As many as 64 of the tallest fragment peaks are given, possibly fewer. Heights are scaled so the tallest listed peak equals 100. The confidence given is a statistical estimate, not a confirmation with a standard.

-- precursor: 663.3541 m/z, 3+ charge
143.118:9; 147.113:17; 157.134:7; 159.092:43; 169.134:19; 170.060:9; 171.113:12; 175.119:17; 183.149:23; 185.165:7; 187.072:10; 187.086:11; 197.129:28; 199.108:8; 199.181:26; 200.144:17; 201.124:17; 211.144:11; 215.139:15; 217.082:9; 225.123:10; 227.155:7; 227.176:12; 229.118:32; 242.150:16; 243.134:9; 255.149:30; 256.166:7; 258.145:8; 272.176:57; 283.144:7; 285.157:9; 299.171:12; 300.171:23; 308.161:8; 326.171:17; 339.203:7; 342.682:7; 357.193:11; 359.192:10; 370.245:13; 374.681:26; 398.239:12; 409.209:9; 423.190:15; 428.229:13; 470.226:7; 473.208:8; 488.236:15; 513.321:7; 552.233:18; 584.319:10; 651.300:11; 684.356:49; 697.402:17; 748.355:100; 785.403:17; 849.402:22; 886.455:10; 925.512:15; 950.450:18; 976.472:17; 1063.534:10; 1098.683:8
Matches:
- WLGAIGVVELTTPVEM[+15.9949]EK, probability 99%
Modified residues: oxidation on M16
Formula: C90H146N20O28S
Error: +3.4 ppm
Explained intensity: 72%
Backbone bonds with an ion: 12 of 17
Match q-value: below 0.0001
From protein: Adenosylmethionine-8-amino-7-oxononanoate aminotransferase (bioA, B6ESC8)
Residues: 362-379
Fragment annotation:
ion	m/z
int LG-CO	143.118
y1	147.113
W immonium	159.092
int PV-CO	169.134
int LG	171.113
int PV	197.129
int TP	199.108
int VE-CO	201.124
int LT	215.139
int EL-H2O	225.123
int VE	229.118
int LGA	242.150
int EL	243.134
int GVV	256.166
y2-H2O	258.145
a2	272.176
int GAIG	299.171
b2	300.171
int PVE-H2O	308.161
int PVE	326.171
y6-CH4SO++	342.682
b3	357.193
y3-CH4SO	359.192
y6++	374.681
y3	423.190
b4	428.229
int PVEM[+15.9949]	473.208
y4-CH4SO	488.236
y4	552.233
y5	651.300
y6-CH4SO	684.356
b7	697.402
y6	748.355
y7-CH4SO	785.403
y7	849.402
y8-CH4SO	886.455
b9	925.512
y8	950.450
y9	1063.534

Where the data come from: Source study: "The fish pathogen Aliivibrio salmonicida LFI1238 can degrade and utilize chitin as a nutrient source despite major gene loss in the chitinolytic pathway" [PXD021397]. Species sampled: Aliivibrio salmonicida LFI1238. Conditions of this sample: strain: LFI1238; medium: minimal medium with 1% beta-chitin as sole carbon source; time: mid-exponential phase. Peptides were generated by digestion with trypsin. Instrument and fragmentation method: Q Exactive, HCD.